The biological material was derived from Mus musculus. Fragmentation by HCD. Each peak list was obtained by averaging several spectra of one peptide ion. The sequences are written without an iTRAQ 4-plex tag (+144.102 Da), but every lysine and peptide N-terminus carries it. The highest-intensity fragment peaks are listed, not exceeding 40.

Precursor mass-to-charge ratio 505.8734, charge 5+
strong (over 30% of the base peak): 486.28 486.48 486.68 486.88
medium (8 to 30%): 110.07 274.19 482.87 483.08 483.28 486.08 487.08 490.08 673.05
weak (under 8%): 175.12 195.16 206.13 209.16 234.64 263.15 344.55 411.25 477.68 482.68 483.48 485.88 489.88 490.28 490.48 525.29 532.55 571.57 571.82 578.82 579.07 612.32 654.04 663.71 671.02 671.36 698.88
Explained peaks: precursor-H3PO4^5 isotope = 486.48, precursor-H3PO4^5 = 486.28, precursor-H3PO4^5 2nd isotope = 486.68, precursor-H3PO4^5 3rd isotope = 486.88, imm H = 110.07, y2 = 274.19, y3^2 = 206.13, y1 = 175.12, y6 = 612.32, y5 = 525.29, y13^2 = 698.88, y3 = 411.25, y4^2 = 234.64, b1^2 = 209.16, y5^2 = 263.15
Top candidate: KFS(ph)LERPFRPSVTSGGHVR
Probability: 60%
Lower-ranked matches: KFSLERPFRPS(ph)VTSGGHVR (confidence 15%); KFSLERPFRPSVT(ph)SGGHVR (confidence 10%); another sequence or form (confidence 15%)
The fragments leave the site open.
Species: Mus musculus